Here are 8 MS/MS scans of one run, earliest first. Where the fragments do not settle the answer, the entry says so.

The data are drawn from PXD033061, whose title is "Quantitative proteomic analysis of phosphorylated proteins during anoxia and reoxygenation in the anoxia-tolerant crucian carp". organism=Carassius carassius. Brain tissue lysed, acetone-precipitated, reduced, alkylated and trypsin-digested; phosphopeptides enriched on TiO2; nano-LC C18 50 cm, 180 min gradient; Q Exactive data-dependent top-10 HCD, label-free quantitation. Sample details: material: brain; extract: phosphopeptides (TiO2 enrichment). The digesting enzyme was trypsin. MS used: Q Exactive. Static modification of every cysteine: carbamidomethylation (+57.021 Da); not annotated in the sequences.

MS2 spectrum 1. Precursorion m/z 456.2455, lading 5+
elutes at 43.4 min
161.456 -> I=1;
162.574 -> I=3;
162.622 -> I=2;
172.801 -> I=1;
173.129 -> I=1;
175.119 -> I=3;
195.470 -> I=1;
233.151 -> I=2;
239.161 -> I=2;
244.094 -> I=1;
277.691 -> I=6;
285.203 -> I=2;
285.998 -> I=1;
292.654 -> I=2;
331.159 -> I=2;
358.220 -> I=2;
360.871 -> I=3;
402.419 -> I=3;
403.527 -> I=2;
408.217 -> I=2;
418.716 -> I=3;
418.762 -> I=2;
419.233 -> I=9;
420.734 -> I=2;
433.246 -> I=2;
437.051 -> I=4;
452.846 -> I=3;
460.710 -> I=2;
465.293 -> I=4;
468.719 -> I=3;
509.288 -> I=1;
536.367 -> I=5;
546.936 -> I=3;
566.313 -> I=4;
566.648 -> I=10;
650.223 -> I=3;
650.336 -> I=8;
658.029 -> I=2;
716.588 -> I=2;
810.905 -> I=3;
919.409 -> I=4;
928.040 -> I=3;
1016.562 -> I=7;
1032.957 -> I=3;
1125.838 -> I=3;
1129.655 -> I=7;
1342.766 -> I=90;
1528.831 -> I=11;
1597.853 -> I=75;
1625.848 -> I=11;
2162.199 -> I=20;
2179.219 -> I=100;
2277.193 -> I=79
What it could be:
* RKPT[+79.9663]VSADGRLPFSVARPSR (prob. 0.70)
* RKPTVS[+79.9663]ADGRLPFSVARPSR (prob. 0.20)
The site of the modification is ambiguous.
Assignments, assuming the first:
175.119 y1
1016.562 y9
1129.655 y10
1342.766 y12
1528.831 y14
285.203 b2
1597.853 y15-H2O
465.293 b4-H3PO4
233.151 b4-H3PO4(2+)
419.233 b8-H3PO4(2+)
2277.193 precursor
244.094 ADG internal

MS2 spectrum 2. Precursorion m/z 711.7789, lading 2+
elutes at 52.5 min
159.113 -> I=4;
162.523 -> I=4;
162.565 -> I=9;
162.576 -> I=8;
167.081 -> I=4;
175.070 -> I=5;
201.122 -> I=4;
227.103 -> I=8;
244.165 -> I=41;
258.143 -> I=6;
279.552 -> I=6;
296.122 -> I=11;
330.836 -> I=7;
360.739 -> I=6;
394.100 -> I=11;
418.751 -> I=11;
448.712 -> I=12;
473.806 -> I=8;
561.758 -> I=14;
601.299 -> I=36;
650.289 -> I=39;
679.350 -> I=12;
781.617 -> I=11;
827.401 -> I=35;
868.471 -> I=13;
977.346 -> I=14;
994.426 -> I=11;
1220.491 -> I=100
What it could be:
* DSPES[+79.9663]PEPEMPK (prob. 0.90)
Assignments:
244.165 y2
601.299 y5
827.401 y7
1220.491 y10
448.712 y8-H3PO4(2+)
561.758 y10-H3PO4(2+)
175.070 a2
227.103 PE internal
394.100 PES[+79.9663] internal

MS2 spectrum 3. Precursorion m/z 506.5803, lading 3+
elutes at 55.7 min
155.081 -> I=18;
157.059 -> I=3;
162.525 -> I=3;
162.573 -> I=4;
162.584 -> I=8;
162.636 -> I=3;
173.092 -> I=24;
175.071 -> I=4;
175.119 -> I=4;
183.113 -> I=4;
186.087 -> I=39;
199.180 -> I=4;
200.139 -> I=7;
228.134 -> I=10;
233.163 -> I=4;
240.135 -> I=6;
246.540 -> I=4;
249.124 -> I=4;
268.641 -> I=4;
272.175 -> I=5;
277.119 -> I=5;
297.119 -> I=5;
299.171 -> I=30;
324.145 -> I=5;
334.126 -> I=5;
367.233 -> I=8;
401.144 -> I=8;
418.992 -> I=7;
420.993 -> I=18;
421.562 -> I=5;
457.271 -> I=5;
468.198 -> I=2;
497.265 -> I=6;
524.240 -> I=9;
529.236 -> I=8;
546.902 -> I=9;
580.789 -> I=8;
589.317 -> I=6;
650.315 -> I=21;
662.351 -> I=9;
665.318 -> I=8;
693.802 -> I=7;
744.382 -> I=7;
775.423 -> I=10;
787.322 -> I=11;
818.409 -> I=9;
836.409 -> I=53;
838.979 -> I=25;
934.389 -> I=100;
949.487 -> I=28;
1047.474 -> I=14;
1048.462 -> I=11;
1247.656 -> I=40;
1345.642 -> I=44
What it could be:
* ATANLIFEEKKSS[+79.9663] (prob. 0.80)
* ATANLIFEEKKS[+79.9663]S (prob. 0.20)
The site of the modification is ambiguous.
Assignments, assuming the first:
401.144 y3
529.236 y4
787.322 y6
934.389 y7
1047.474 y8
524.240 y8(2+)
580.789 y9(2+)
1345.642 y11
173.092 b2
175.071 y2-H3PO4
836.409 y7-H3PO4
949.487 y8-H3PO4
1247.656 y11-H3PO4
155.081 b2-H2O
186.087 AN internal
200.139 NL-CO internal
228.134 NL internal
249.124 FE-CO internal
277.119 FE internal
299.171 ANL internal

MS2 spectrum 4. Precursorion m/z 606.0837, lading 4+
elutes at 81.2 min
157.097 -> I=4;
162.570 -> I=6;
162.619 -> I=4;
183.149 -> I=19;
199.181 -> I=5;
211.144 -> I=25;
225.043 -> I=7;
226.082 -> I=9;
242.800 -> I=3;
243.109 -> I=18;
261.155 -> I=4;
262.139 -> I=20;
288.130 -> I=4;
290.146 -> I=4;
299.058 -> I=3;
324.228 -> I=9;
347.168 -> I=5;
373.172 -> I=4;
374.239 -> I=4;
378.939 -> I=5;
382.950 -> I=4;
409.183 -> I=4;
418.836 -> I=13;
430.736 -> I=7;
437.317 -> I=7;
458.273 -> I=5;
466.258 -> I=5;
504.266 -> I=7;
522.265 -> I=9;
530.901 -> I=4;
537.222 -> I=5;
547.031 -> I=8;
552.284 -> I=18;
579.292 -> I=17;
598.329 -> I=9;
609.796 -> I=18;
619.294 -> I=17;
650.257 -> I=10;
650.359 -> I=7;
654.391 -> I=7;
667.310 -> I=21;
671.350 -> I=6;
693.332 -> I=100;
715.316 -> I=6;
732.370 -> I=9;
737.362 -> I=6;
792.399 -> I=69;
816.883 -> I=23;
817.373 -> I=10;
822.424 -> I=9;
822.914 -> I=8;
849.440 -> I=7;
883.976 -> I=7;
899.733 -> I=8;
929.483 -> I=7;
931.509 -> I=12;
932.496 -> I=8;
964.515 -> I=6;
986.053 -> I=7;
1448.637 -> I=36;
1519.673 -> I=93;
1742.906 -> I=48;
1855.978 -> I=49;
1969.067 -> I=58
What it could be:
* IPLELLRPLASSMSSLQHLCR (prob. 0.90)
Assignments:
609.796 y10(2+)
1742.906 y15
1855.978 y16
1969.067 y17
211.144 b2
324.228 b3
183.149 a2

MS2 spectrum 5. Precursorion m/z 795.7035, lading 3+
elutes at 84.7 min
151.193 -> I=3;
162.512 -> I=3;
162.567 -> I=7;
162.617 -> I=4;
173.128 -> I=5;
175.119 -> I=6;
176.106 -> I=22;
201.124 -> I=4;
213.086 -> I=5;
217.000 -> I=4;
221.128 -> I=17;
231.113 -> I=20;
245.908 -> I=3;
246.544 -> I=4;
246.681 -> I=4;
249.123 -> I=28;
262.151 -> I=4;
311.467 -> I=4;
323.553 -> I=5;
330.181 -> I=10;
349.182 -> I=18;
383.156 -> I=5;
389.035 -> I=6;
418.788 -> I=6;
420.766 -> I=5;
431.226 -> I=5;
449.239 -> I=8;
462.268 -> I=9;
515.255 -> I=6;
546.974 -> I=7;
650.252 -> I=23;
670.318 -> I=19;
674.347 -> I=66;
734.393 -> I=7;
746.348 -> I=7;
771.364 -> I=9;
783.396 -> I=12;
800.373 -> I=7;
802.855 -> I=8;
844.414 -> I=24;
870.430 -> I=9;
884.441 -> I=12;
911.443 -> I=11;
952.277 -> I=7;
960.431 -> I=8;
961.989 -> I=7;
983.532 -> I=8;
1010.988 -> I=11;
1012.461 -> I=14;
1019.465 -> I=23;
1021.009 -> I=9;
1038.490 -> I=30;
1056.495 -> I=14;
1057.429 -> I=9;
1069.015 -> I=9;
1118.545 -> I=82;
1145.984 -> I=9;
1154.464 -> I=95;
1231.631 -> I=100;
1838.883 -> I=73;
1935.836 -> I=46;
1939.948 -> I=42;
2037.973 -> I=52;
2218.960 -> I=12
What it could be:
* FTVTPTRAEDLPDTS[+79.9663]PDISSR (prob. 0.90)
* FTVTPTRAEDLPDT[+79.9663]SPDISSR (prob. 0.10)
The site of the modification is ambiguous.
Assignments, assuming the first:
175.119 y1
262.151 y2
349.182 y3
462.268 y4
674.347 y6
1057.429 y9
1154.464 y10
1019.465 y18(2+)
249.123 b2
449.239 b4
1118.545 b10
1231.631 b11
844.414 y8-H3PO4
1056.495 y10-H3PO4
1838.883 y17-H3PO4
960.431 y17-NH3(2+)
1939.948 y18-H3PO4
231.113 b2-H2O
330.181 b3-H2O
431.226 b4-H2O
221.128 a2
173.128 TV-CO internal
201.124 TV internal
213.086 PD internal
670.318 PTRAED internal

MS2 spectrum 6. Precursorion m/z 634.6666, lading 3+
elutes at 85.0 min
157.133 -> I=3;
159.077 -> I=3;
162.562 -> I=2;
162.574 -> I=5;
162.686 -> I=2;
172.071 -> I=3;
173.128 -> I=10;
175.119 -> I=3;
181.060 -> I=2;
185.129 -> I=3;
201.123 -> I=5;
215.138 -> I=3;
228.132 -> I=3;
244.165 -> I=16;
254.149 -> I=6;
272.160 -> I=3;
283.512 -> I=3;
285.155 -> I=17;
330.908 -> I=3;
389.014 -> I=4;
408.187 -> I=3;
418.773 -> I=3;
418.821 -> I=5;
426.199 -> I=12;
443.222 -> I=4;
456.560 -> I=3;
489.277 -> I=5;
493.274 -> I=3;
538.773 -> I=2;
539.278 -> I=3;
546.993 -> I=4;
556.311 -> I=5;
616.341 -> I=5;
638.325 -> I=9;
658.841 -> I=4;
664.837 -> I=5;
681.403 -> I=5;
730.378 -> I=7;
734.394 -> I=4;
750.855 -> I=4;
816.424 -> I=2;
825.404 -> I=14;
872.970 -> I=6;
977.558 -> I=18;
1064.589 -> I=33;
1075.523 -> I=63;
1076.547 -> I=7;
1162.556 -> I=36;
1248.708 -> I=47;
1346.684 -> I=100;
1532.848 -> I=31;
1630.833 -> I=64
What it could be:
* ASIGNIALSPSPLRNS[+79.9663]PK (prob. 0.65)
* ASIGNIALSPS[+79.9663]PLRNSPK (prob. 0.20)
The site of the modification is ambiguous.
Assignments, assuming the first:
244.165 y2
1075.523 y9
1162.556 y10
638.325 y11(2+)
1346.684 y12
730.378 y13(2+)
1630.833 y15
159.077 b2
272.160 b3
443.222 b5
556.311 b6
977.558 y9-H3PO4
489.277 y9-H3PO4(2+)
1064.589 y10-H3PO4
1248.708 y12-H3PO4
664.837 y12-H2O(2+)
681.403 y13-H3PO4(2+)
1532.848 y15-H3PO4
254.149 b3-H2O
426.199 b5-NH3
539.278 b6-NH3
157.133 IA-CO internal
172.071 GN internal
173.128 SI-CO internal
185.129 IA internal
201.123 SI internal
228.132 NI internal
285.155 IGN internal

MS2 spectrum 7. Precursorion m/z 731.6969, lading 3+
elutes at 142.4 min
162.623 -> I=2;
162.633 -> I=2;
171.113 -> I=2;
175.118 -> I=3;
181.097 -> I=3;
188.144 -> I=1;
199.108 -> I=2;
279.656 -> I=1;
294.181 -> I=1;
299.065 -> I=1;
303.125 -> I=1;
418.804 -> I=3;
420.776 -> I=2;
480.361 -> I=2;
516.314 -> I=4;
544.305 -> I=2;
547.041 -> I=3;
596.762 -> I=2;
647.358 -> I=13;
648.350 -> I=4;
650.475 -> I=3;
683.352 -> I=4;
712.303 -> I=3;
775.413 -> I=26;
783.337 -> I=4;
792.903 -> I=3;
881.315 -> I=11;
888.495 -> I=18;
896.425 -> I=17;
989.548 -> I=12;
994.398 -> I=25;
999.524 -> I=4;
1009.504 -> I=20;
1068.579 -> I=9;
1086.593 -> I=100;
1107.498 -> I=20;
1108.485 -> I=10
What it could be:
* SGS[+79.9663]PTHYALLPTLQMEVLR (prob. 0.75)
* SGSPT[+79.9663]HYALLPTLQMEVLR (prob. 0.15)
* S[+79.9663]GSPTHYALLPTLQMEVLR (prob. 0.05)
The site of the modification is ambiguous.
Assignments, assuming the first:
175.118 y1
516.314 y4
647.358 y5
775.413 y6
888.495 y7
989.548 y8
1086.593 y9
881.315 b8
994.398 b9
1107.498 b10
1068.579 y9-H2O
712.303 b7-H3PO4
783.337 b8-H3PO4
896.425 b9-H3PO4
1009.504 b10-H3PO4
171.113 PT-CO internal
181.097 PT-H2O internal
199.108 PT internal
683.352 PTHYAL internal

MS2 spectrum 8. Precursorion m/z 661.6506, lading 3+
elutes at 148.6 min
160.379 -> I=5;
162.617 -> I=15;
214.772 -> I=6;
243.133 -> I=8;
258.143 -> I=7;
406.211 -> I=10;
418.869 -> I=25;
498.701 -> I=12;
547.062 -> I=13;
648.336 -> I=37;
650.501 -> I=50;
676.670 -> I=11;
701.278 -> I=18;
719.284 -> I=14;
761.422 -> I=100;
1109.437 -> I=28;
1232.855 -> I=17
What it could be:
* DGDKDSTFENILELMQK (prob. 0.90)
Assignments:
406.211 y3
648.336 y5
761.422 y6
719.284 b7
1109.437 b10
258.143 y2-NH3
701.278 b7-H2O
243.133 LE internal